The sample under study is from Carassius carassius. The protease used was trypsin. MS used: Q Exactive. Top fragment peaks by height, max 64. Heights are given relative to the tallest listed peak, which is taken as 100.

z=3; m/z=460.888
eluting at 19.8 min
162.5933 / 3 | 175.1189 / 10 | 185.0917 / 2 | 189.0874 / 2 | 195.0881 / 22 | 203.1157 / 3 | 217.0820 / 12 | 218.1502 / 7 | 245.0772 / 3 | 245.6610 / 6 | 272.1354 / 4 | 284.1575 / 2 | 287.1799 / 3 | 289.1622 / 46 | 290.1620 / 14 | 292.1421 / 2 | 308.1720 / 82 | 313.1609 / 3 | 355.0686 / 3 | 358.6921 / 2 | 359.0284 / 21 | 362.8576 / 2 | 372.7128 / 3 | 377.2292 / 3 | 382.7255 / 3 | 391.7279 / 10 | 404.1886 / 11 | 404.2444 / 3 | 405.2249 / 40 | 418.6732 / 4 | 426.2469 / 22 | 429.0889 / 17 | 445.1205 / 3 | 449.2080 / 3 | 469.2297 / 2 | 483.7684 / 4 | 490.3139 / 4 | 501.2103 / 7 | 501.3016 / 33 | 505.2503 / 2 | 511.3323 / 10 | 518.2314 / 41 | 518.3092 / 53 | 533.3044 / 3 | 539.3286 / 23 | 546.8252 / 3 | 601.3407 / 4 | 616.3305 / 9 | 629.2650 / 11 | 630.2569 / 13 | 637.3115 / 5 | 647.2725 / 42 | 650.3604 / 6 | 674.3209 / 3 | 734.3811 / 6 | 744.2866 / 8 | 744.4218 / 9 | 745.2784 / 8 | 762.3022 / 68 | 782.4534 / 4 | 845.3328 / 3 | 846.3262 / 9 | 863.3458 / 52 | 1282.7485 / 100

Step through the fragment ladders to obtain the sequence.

The neutral mass of the precursor (m/z 460.888, 3+) is 1379.642 Da.

y ions in order from the C-terminus, measured from water plus a proton (19.018):
y1 175.1189: +156.1011 = R
y2 289.1622: +114.0433 = N
y3 404.1886: +115.0264 = D
y4 518.2314: +114.0428 = N
y5 647.2725: +129.0411 = E
y6 762.3022: +115.0297 = D
y7 863.3458: +101.0436 = T
Spacing between the final y ion and MH+: 517.30 = an unread stretch

Reading from the N-terminal end, the b series starts at a proton (1.007):
b2 195.0881: +194.0808 = a gap that could be G + H
b3 308.1720: +113.0839 = L/I
b4 405.2249: +97.0529 = P
b5 518.3092: +113.0843 = L/I
b7 734.3811: +216.0719 = a gap that could be D + T, or E + S

Sequence with mass gaps: {194.0808}LPLTDENDNR. I and L are not distinguished.

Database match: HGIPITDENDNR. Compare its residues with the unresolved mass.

The gap of 194.0808 is HG, calculated 194.080.
Calculated mass 1379.643 Da; observed 1379.642 Da.

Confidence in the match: 99%
Peak labels: y1 (175.1189), y2 (289.1622), y3 (404.1886), y4 (518.2314), y5 (647.2725), y6 (762.3022), y7 (863.3458), b2 (195.0881), b3 (308.1720), b4 (405.2249), b4++ (203.1157), b5 (518.3092), b7 (734.3811), y2-NH3 (272.1354), y4-NH3 (501.2103), y5-H2O (629.2650), y6-H2O (744.2866), y6-NH3 (745.2784), y7-H2O (845.3328), y7-NH3 (846.3262), b3-H2O (290.1620), b6-H2O (601.3407), b7-H2O++ (358.6921), a4 (377.2292), a5 (490.3139), internal TD-CO (189.0874), internal TD (217.0820), internal DE (245.0772)